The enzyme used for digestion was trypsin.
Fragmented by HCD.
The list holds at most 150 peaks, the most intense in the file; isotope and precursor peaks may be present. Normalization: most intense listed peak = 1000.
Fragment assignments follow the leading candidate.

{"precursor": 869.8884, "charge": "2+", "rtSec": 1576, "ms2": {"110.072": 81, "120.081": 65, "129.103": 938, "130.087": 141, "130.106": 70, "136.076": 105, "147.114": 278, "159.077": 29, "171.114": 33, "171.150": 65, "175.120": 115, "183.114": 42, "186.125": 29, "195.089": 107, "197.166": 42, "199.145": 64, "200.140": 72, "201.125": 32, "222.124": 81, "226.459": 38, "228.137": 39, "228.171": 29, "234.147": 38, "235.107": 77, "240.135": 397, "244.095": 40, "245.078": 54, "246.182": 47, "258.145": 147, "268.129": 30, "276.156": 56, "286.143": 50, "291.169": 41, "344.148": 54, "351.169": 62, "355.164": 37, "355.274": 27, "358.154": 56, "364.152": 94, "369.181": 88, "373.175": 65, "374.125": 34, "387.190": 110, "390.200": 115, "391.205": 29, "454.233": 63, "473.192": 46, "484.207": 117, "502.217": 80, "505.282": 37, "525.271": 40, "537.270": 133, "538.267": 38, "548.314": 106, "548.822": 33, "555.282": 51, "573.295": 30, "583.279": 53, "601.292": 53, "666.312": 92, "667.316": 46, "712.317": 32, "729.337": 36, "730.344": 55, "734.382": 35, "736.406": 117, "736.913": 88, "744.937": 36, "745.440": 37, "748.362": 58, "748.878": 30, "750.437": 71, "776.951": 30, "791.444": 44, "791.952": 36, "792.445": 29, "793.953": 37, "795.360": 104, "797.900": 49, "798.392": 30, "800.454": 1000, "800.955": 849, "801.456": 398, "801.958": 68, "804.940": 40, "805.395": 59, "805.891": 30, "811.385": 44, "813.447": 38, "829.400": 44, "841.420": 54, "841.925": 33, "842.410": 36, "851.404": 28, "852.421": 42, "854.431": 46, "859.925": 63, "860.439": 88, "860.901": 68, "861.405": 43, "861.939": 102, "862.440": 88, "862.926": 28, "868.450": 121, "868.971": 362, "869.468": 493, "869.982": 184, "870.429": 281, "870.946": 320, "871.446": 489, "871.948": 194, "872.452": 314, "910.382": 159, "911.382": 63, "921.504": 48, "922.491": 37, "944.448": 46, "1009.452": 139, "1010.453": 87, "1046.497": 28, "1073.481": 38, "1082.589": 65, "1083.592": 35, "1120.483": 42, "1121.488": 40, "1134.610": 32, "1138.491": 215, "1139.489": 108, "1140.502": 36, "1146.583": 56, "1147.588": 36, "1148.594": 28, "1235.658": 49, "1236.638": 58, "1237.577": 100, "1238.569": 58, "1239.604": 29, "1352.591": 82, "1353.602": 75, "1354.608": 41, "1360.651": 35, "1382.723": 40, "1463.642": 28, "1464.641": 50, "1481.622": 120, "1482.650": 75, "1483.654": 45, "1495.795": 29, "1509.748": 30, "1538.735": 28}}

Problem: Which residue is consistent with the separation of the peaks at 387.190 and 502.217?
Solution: Here the gap is 115.027, a match for aspartate (D) with its residue mass of 115.027.

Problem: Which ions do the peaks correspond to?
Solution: y1 +K 147.114; y2 +E 276.156; y3 +N 390.200; y4 +F 537.270; y5 +E 666.312; y6 +E 795.360; y7 +D 910.382; y8 +V 1009.452; y9 +E 1138.491; y10 +V 1237.577; y11 +D 1352.591; y12 +E 1481.622; b2 +EK 258.145; b3 +E 387.190; b4 +D 502.217; b5 +V 601.292; b7 +EV 829.400; b9 +DE 1073.481; b12 +EFN 1463.642; y1-H2O 129.103; y1-NH3 130.087; y3-NH3 373.175; y9-H2O 1120.483; b2-H2O 240.135; b3-H2O 369.181; b4-H2O 484.207; b5-H2O 583.279; b6-H2O 712.317; b7-H2O 811.385; a5 573.295; internal EDV 344.148; internal EDVE 473.192; immonium F 120.081; y1-H2O M+1 130.106; y3 M+1 391.205; y5 M+1 667.316; y7 M+1 911.382; y8 M+1 1010.453; y9-H2O M+1 1121.488; y9 M+1 1139.489; y11 M+1 1353.602; y11 M+2 1354.608

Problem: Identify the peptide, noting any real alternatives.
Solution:
1) EKEDVEVDEEFNEK	99%